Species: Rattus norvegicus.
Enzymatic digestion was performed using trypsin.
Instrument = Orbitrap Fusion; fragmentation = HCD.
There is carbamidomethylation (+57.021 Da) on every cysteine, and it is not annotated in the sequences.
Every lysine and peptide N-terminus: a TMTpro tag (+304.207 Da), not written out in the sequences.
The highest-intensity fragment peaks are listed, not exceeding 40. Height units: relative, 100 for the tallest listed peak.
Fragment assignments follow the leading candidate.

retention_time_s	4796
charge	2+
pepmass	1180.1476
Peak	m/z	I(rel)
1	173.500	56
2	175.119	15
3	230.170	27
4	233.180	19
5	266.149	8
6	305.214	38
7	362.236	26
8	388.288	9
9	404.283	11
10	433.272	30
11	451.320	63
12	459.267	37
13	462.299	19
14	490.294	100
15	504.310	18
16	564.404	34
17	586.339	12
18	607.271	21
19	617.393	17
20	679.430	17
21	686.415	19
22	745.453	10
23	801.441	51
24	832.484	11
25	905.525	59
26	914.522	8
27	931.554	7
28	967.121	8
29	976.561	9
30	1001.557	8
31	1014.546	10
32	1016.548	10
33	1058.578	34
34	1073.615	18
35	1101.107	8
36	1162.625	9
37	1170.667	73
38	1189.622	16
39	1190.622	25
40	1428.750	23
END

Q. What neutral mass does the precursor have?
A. Evaluating 2 × (m/z − 1.00728) gives 2358.281 Da.

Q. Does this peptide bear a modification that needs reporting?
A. Modifications to report: none.

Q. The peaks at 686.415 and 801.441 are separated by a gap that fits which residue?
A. A difference of 115.026 is observed; it matches aspartate (D), residue mass 115.027.

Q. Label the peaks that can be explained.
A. y1 +K = 451.320; y2 +L = 564.404; y3 +D = 679.430; y5 +PE = 905.525; y6 +A = 976.561; y7 +P = 1073.615; y8 +P = 1170.667; b1 +G = 362.236; b2 +Q = 490.294; b4 +PV = 686.415; b5 +D = 801.441; b6 +L = 914.522; b7 +S = 1001.557; b8 +G = 1058.578; b9 +M = 1189.622; a2 = 462.299; int. PPA = 266.149; int. PPAPED = 607.271; tag ion = 305.214

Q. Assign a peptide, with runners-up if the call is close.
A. GQPVDLSGMPPAPEDLK
Chance of being right: 0.99

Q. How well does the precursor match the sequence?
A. Using the theoretical m/z of 1180.1448, one obtains an error of +2.4 ppm.

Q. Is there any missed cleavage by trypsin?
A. None present.

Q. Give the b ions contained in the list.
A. b1, b2, b4, b5, b6, b7, b8 and b9.